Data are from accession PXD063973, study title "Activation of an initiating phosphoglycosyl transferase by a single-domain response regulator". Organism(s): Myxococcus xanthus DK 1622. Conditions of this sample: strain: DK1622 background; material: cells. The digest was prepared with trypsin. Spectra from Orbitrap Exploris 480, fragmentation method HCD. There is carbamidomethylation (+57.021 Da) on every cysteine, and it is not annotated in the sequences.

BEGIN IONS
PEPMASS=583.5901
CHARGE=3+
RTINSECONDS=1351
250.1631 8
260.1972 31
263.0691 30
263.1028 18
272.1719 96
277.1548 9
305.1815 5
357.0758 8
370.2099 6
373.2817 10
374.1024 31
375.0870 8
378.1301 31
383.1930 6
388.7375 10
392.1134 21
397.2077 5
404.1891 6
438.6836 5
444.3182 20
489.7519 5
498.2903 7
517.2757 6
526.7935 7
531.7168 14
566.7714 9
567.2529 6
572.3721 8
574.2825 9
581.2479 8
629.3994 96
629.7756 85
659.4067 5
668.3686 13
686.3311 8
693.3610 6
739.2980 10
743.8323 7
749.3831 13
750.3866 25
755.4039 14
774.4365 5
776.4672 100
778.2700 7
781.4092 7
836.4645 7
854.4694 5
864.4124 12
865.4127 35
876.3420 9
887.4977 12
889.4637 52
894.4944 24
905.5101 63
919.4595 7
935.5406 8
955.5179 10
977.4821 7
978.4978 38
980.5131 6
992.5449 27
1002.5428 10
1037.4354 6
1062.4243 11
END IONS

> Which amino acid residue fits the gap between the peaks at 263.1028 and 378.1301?
Peak-to-peak difference 115.0273; matches aspartate (D), residue mass 115.0269.

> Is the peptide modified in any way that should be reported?
No, none.

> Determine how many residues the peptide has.
15 residues in total.

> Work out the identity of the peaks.
567.2529 y4 | 739.2980 y6 +GD | 438.6836 y7^2+ +H | 1062.4243 y9 +GE | 531.7168 y9^2+ | 581.2479 y10^2+ +V | 629.7756 y11^2+ +P | 743.8323 y13^2+ +DI | 263.1028 b2 +DF | 378.1301 b3 +D

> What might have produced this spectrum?
DFDIPVGEHGDNYDR, secure

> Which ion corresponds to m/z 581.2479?
At m/z 581.2479 the ion is y10^2+, which denotes the last 10 residues (VGEHGDNYDR), charge 2+.

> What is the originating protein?
NADH-quinone oxidoreductase subunit D (nuoD, Q1D8S7), residues 267 to 281.

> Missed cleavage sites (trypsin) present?
No.

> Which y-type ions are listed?
y4, y6, y7, y9, y10, y11 and y13.